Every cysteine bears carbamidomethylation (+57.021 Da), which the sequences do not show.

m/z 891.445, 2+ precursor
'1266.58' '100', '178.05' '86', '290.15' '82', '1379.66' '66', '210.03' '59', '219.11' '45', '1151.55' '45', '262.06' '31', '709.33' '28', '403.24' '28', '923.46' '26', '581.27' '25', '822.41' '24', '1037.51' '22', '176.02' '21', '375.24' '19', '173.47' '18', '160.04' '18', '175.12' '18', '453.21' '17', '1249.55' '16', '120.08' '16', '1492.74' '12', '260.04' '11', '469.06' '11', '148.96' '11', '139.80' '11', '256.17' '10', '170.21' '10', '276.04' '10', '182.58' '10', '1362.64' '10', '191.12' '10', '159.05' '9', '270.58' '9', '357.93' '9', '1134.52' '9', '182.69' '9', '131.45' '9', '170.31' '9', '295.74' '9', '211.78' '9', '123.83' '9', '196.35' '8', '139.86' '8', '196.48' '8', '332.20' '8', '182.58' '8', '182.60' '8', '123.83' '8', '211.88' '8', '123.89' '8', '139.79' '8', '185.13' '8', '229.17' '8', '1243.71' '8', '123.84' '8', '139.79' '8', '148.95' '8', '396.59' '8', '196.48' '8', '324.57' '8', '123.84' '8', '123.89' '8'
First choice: FAALLDNNTLQQYDR [0.99]
Modifications: none
Share of listed intensity explained: 54%
Bonds covered: 13 of 14
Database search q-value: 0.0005
Taxon: Kuenenia stuttgartiensis
Precursor neutral mass: 1780.875 Da
Order not shown by the fragments: F1-A2
Explained peaks: 120.08 (F immonium); 175.12 (y1); 185.13 (AL internal); 191.12 (a2); 219.11 (b2); 256.17 (AAL internal); 290.15 (b3); 375.24 (a4); 403.24 (b4); 453.21 (y3); 581.27 (y4); 709.33 (y5); 822.41 (y6); 923.46 (y7); 1037.51 (y8); 1134.52 (y9-NH3); 1151.55 (y9); 1249.55 (y10-NH3); 1266.58 (y10); 1362.64 (y11-NH3); 1379.66 (y11); 1492.74 (b13)

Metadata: Organism(s): Candidatus Kuenenia stuttgartensis. Experimental condition: run type: fraction series; strain: CSTR1; material: cell extract; extract: size exclusion fraction F17 (0.5 mL); fraction: F17. Digestion enzyme: trypsin. Fragmentation was carried out by HCD, with Orbitrap Fusion as the instrument.